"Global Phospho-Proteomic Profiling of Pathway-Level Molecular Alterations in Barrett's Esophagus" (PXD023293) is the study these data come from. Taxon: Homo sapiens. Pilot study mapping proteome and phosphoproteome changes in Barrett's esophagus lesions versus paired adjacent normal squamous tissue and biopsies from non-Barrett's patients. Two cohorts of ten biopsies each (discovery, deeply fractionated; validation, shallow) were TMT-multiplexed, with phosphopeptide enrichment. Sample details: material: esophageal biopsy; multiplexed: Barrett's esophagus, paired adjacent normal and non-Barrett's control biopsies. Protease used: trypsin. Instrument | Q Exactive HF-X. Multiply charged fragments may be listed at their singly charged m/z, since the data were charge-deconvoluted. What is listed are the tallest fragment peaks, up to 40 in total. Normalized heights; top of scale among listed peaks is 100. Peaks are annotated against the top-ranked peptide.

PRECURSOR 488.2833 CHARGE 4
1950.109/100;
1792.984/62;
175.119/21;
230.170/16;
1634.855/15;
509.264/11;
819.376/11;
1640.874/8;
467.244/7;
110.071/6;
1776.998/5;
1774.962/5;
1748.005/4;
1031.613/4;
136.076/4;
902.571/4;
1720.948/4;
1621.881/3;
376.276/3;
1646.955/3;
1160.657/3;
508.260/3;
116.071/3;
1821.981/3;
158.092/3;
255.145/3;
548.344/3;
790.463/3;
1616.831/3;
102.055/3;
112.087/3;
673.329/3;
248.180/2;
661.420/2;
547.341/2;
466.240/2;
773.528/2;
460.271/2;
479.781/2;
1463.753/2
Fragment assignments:
y1 175.119
y3 661.420
y4 790.463
y9 1621.881
b3 773.528
b4 902.571
b5 1031.613
b6 1160.657
b8 1646.955
y1-NH3 158.092
parent 1950.109
E immonium 102.055
R-NH3 immonium 112.087
intact tag 230.170
Peptide: (tmt)-VSK(tmt)EEEEK(tmt)ER
Confidence in the match: very likely
Mods: a TMT 6/10/11-plex tag on the N-terminus, a TMT 6/10/11-plex tag on K3 and a TMT 6/10/11-plex tag on K8; Formula: C75[13C]12H147N18[15N]3O28; Calculated mass: 1949.1038 Da; Mass error: +0.1 ppm; Matched intensity: 49%; Bond coverage: 8 of 9; Stretches of unproven order: S2-K3